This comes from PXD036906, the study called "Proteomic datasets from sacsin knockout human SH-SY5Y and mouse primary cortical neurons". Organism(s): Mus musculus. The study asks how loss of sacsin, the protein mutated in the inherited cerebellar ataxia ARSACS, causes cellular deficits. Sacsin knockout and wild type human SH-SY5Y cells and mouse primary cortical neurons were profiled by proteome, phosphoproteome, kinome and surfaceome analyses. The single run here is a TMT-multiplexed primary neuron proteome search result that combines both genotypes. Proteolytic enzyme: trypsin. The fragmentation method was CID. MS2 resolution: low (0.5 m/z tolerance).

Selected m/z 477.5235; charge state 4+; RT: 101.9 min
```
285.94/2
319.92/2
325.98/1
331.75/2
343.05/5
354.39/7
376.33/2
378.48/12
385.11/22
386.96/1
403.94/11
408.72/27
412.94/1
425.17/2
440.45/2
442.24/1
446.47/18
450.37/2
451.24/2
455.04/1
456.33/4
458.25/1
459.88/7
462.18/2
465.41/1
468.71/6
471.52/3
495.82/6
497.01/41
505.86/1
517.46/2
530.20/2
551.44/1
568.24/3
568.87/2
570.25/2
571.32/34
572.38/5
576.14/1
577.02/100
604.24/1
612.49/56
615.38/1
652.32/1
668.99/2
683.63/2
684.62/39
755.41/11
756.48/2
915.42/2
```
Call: (+229.16)-ILDIAC(+57.02)WVHH(+57.02)K(+229.16) (80%) / (+229.16)-ILDIAC(+57.02)WVH(+57.02)HK(+229.16) (10%)
The fragments leave the site open.
Protein match: Cathepsin D (Ctsd, P18242)
Taxon: Mus musculus
Neutral mass: 1906.065 Da
Peak assignments under the best match:
ion	m/z
y5+++	331.75
b1	343.05
y3++	354.39
y1	376.33
b5++	378.48
y6+++	385.11
y4++	403.94
y7+++	408.72
y8+++	446.47
b2	456.33
y5++	497.01
y2	570.25
b3	571.32
b3 iso1	572.38
y6++	577.02
y7++	612.49
y8++	668.99
b4	684.62
b5	755.41
b5 iso1	756.48